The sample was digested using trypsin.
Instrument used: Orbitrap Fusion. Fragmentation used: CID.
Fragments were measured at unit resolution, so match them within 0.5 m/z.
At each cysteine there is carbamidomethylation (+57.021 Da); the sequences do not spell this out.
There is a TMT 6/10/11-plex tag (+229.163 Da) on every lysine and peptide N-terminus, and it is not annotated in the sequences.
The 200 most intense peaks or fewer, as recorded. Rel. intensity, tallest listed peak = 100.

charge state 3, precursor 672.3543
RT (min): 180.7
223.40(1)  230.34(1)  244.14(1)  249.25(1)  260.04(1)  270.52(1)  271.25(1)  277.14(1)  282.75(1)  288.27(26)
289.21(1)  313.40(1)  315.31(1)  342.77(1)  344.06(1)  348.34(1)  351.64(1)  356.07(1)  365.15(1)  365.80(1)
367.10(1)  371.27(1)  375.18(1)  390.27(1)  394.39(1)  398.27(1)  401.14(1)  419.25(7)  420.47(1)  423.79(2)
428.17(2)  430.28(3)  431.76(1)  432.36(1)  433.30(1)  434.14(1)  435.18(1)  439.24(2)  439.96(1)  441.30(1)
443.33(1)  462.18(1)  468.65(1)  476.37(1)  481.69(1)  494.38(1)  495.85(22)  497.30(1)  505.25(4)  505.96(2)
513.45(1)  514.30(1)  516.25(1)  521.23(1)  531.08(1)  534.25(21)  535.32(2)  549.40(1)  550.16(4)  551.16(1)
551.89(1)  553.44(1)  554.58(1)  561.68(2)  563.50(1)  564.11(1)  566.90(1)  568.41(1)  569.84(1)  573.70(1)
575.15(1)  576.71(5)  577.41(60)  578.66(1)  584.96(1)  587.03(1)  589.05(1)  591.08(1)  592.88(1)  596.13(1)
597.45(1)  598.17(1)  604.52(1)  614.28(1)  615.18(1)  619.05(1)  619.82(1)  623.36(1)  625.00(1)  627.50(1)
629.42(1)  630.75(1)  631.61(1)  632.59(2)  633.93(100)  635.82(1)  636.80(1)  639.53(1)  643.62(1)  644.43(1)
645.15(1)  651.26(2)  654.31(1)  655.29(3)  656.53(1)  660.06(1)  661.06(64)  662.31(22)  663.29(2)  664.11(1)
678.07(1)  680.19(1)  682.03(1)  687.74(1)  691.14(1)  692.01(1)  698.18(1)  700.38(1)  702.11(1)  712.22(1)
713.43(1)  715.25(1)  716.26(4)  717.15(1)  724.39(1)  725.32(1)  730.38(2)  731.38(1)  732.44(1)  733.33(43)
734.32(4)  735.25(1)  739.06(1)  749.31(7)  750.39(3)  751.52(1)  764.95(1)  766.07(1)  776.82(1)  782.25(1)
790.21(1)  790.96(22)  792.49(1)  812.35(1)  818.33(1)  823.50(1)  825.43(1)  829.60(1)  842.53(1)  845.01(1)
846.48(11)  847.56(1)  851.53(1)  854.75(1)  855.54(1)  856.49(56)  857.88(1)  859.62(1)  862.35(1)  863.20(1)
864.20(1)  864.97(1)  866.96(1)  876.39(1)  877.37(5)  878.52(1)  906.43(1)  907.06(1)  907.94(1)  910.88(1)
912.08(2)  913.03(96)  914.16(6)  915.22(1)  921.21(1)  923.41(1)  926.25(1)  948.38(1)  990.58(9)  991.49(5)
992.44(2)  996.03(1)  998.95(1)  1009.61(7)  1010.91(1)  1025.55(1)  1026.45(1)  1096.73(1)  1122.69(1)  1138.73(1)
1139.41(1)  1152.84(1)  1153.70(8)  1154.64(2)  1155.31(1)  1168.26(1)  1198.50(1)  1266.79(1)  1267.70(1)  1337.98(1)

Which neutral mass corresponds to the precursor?
In daltons, 2014.041, from (m/z − 1.00728) × 3.

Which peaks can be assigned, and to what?
288.27 → y2 +LR
550.16 → y4 +DM[Oxidation]
749.31 → y6 +AQ
730.38 → b5
877.37 → b6 +F
990.58 → b7 +L
495.85 → b7(2+)
1153.70 → b8 +Y
577.41 → b8(2+)
633.93 → b9(2+) +L
733.33 → b11(2+) +AQ
790.96 → b12(2+) +D
912.08 → b14-18(2+)
551.16 → y4 isotope
731.38 → b5 isotope
750.39 → y6 isotope
878.52 → b6 isotope
991.49 → b7 isotope
1154.64 → b8 isotope

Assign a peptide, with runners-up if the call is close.
NVADTFLYLAQDM[Oxidation]LR
Probability: 99%

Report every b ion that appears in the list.
b5, b6, b7, b8, b9, b11 and b12.